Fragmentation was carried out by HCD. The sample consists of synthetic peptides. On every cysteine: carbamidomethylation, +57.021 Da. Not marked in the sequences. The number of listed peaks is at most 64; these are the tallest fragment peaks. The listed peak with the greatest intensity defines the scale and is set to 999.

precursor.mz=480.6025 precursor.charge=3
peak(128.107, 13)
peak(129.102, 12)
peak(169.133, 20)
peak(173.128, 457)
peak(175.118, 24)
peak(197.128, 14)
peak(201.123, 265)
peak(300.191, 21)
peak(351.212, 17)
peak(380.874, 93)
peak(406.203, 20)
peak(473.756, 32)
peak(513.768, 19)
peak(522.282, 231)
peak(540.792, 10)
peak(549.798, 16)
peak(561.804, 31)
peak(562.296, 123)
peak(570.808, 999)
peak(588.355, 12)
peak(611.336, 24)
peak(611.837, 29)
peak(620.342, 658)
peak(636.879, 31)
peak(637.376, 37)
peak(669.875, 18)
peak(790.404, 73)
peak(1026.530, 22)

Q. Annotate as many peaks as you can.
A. y(1) +R 175.118, y(4) +SGS 406.203, y(8) 790.404, y(9)++ +R 473.756, y(10)++ +P 522.282, y(11)++ +P 570.808, y(11)+++ 380.874, y(12)++ +V 620.342, y(13)++ +V 669.875, b(2) +TV 201.123, b(3) +V 300.191, y(10)-NH3 1026.530, y(10)-NH3++ 513.768, y(11)-H2O++ 561.804, y(11)-NH3++ 562.296, y(12)-H2O++ 611.336, a(2) 173.128, internal-VP-CO 169.133, internal-VP 197.128, internal-PPR 351.212, y(12)-H2O++ 13C 611.837

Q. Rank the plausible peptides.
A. TVVPPRPSTVSGSR [near certain]